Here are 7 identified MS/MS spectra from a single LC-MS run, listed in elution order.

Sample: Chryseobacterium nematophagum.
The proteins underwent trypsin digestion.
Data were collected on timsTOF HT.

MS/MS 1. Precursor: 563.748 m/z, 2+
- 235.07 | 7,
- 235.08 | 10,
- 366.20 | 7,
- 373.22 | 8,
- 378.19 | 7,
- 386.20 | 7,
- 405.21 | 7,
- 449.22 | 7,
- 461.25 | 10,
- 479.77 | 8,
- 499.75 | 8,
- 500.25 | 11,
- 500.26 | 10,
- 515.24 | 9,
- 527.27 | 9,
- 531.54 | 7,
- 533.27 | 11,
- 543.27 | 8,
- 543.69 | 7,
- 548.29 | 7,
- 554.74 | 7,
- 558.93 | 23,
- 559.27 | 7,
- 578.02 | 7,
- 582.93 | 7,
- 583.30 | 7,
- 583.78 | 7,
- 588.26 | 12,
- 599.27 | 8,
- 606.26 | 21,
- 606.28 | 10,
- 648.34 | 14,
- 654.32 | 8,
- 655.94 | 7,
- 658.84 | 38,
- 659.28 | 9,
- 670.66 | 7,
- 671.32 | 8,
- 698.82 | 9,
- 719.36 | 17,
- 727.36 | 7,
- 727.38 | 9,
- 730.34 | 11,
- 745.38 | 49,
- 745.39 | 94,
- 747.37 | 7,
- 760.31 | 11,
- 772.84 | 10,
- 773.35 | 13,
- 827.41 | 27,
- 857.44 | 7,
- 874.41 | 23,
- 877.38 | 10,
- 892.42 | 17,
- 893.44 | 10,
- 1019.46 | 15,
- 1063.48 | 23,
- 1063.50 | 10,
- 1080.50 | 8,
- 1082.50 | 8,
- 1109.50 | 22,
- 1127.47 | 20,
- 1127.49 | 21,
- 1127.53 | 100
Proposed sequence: SM[Oxidation]M[Oxidation]PTSSPTR, 90%
Modified residues: oxidation on M2 and oxidation on M3
Formula: C43H75N13O18S2
Residues whose order the peaks leave open: S1-M2, T5-S7, P8-R10
Peaks accounted for: b2 at 235.08 | y3 at 373.22 | precursor-H2O++ at 554.74 | y6 at 648.34 | y7-H2O at 727.38 | y7 at 745.39 | y8-H2O at 874.41 | y8 at 892.42

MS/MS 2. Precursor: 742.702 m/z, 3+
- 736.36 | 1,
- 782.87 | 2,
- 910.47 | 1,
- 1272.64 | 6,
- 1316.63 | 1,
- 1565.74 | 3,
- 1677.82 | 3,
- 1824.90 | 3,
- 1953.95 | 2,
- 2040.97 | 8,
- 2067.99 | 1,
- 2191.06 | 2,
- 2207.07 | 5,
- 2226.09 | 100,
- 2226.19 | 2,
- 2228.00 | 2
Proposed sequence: GKSEFIYEPHQYSEKIDR, 90%
Modified residues: none
Formula: C100H148N26O32
Residues whose order the peaks leave open: G1-K2, Y7-E8, P9-Q11, Y12-R18
Peaks accounted for: y12++ at 782.87 | y7 at 910.47 | y10 at 1272.64 | b11 at 1316.63 | y13 at 1677.82 | y14 at 1824.90 | y15 at 1953.95 | y16 at 2040.97 | precursor at 2226.09

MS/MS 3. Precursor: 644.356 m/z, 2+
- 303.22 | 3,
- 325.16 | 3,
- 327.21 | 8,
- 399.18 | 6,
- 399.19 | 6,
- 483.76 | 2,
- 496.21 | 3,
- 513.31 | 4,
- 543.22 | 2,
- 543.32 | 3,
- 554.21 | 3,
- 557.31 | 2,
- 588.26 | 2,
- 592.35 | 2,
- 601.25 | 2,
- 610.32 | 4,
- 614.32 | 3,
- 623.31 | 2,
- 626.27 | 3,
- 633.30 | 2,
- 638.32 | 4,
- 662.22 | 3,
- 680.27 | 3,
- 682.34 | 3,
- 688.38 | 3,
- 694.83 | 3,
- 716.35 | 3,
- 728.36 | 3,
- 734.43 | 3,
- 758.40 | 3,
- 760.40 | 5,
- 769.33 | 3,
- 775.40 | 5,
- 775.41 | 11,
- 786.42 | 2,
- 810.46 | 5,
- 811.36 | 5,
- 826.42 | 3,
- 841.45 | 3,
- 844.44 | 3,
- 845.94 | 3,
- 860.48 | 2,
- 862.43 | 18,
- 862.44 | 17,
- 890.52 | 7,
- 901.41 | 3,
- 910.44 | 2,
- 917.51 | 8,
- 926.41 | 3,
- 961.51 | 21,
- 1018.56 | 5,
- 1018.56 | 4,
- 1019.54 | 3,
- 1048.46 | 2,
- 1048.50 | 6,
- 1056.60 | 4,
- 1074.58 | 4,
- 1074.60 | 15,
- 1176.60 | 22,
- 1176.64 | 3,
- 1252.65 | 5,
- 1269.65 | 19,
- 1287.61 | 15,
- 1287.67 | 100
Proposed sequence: NVLVSSVGSVGGGR, 90%
Modified residues: none
Formula: C53H94N18O19
Residues whose order the peaks leave open: N1-V2, V7-R14
Peaks accounted for: b3 at 327.21 | b5 at 513.31 | y8 at 688.38 | y9 at 775.41 | b9-NH3 at 826.42 | y10-H2O at 844.44 | y10 at 862.43 | y11 at 961.51 | y12-H2O at 1056.60 | y12 at 1074.58

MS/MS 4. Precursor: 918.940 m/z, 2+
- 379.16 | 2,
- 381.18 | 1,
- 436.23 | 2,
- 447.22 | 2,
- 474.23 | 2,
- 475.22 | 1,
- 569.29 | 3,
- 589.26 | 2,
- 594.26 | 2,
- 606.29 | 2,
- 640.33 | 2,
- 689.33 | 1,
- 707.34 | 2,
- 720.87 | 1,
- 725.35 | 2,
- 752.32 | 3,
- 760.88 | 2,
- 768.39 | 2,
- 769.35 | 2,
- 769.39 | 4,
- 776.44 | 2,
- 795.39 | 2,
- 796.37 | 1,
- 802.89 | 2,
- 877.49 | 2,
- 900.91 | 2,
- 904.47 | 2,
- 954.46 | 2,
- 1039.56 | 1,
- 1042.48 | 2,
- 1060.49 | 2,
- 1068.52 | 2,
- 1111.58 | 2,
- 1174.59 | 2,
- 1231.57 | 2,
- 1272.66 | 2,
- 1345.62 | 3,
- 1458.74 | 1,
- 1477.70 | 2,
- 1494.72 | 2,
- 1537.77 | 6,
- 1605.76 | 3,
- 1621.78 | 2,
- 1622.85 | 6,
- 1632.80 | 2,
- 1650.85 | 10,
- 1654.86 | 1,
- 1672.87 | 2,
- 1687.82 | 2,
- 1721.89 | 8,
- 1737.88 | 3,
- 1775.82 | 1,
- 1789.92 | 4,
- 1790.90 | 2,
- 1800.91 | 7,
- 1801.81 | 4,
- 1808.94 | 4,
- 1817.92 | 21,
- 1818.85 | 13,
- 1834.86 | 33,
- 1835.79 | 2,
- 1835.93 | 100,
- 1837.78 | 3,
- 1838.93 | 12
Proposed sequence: QSYINYNWQAGTTYK, 90%
Modified residues: none
Formula: C84H117N21O26
Residues whose order the peaks leave open: Q1-S2, G11-K15
Peaks accounted for: b3 at 379.16 | b4-H2O at 474.23 | b4-NH3 at 475.22 | y5 at 569.29 | b5-NH3 at 589.26 | b5 at 606.29 | y6 at 640.33 | b6-NH3 at 752.32 | y7 at 768.39 | b6 at 769.35 | y13-NH3++ at 802.89 | y8 at 954.46 | y9 at 1068.52 | y10 at 1231.57 | y11 at 1345.62 | y13 at 1621.78

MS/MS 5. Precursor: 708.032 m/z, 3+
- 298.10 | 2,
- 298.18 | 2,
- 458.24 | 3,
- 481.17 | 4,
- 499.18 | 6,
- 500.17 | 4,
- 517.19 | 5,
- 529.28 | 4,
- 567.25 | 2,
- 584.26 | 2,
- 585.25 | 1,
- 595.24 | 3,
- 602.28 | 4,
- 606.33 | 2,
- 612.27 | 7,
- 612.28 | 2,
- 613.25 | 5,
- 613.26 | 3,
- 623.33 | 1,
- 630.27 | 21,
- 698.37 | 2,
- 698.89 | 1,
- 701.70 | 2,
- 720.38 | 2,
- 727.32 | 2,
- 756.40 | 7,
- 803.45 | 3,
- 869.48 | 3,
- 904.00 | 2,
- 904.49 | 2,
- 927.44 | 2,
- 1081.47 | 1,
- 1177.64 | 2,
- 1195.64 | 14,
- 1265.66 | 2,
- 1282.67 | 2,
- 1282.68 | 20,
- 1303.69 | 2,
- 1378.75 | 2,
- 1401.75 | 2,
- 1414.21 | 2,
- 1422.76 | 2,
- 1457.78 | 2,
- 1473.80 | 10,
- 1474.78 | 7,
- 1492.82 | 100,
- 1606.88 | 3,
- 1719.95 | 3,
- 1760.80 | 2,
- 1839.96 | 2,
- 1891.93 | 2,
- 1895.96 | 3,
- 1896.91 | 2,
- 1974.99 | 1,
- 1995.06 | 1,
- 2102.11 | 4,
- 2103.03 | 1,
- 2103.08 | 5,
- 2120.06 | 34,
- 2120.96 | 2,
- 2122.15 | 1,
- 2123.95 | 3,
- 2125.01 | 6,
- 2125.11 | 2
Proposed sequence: EGESNIPISPTQINLASSHK, 99%
Modified residues: none
Formula: C90H148N26O33
From protein: Peptidase C1A papain C-terminal domain-containing protein (D1632_06025, A0A3M7LAY4)
Residues whose order the peaks leave open: E1-E3, P10-Q12, N14-L15, S17-K20
Peaks accounted for: b3-H2O at 298.10 | internal PIS at 298.18 | y4 at 458.24 | b5-H2O at 499.18 | b5-NH3 at 500.17 | b5 at 517.19 | y5 at 529.28 | a6 at 602.28 | b6-H2O at 612.27 | b6-NH3 at 613.25 | b6 at 630.27 | y13++ at 698.37 | b7 at 727.32 | y7 at 756.40 | y15++ at 803.45 | y8 at 869.48 | y17++ at 904.00 | b9 at 927.44 | y11-H2O at 1177.64 | y11 at 1195.64 | y12-NH3 at 1265.66 | y12 at 1282.68 | y13-NH3 at 1378.75 | y14-H2O at 1474.78 | y14 at 1492.82 | y16 at 1719.95

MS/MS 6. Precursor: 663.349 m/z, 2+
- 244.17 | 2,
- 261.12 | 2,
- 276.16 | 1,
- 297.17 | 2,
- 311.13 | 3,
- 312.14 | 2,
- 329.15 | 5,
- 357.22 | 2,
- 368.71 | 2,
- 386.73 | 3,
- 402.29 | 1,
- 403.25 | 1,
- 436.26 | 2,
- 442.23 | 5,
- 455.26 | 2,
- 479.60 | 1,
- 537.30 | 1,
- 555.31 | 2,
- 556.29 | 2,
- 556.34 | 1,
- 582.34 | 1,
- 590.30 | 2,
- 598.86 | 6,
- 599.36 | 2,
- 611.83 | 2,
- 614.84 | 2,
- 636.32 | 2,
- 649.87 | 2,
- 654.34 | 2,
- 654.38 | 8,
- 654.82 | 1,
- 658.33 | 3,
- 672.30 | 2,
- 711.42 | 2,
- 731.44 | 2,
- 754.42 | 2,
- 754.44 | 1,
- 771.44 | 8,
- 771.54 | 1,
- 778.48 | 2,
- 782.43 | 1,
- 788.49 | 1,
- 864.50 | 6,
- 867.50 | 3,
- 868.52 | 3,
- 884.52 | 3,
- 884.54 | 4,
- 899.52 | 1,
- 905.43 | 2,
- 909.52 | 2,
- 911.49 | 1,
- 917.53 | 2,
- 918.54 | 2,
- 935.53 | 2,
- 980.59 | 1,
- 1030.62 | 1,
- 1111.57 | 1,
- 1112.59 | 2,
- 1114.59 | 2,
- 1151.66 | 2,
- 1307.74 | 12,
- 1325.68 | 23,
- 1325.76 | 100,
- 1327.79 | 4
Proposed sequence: DVSDKLMNYLK, 90%
Modified residues: none
Formula: C58H96N14O19S
From protein: Alpha-2-macroglobulin domain-containing protein (D1632_08670, A0A3M7LAV8)
Residues whose order the peaks leave open: D1-V2, S3-D4, K5-L6, N8-K11
Peaks accounted for: y7++ at 455.26 | y4 at 537.30 | y9++ at 556.29 | precursor-NH3++ at 654.82 | b6 at 658.33 | y7 at 909.52 | y9 at 1111.57

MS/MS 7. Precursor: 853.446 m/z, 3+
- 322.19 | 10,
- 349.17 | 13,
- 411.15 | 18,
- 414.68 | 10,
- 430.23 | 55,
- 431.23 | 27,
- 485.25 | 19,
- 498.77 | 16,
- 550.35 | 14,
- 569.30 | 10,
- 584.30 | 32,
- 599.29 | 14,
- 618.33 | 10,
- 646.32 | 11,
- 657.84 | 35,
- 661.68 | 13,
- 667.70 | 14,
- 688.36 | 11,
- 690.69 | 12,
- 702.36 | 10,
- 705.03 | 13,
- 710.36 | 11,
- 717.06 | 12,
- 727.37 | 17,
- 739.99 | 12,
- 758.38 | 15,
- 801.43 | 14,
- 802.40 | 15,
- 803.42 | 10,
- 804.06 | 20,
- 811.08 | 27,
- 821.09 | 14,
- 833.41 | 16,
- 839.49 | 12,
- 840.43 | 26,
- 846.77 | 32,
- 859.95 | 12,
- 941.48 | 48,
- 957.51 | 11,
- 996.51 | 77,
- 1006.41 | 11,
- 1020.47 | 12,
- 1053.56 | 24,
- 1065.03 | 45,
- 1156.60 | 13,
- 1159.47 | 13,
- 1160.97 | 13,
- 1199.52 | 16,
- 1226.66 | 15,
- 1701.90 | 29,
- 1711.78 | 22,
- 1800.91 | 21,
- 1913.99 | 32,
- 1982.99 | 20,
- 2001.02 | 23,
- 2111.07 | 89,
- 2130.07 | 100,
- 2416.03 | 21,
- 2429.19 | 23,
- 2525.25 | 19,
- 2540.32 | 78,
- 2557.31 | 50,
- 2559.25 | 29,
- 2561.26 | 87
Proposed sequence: ENVKIEAATQTFATITLQNYFR, 90%
Modified residues: none
Formula: C115H180N30O36
From protein: Protein translocase subunit SecA (secA, A0A3M7TCD5)
Residues whose order the peaks leave open: E1-F12, T14-I15, L17-Q18, F21-R22
Peaks accounted for: y2 at 322.19 | y3 at 485.25 | y9-H2O++ at 569.30 | b11-H2O++ at 584.30 | y4 at 599.29 | b12-H2O++ at 657.84 | b13++ at 702.36 | y6 at 840.43 | b16++ at 859.95 | y7 at 941.48 | y10 at 1226.66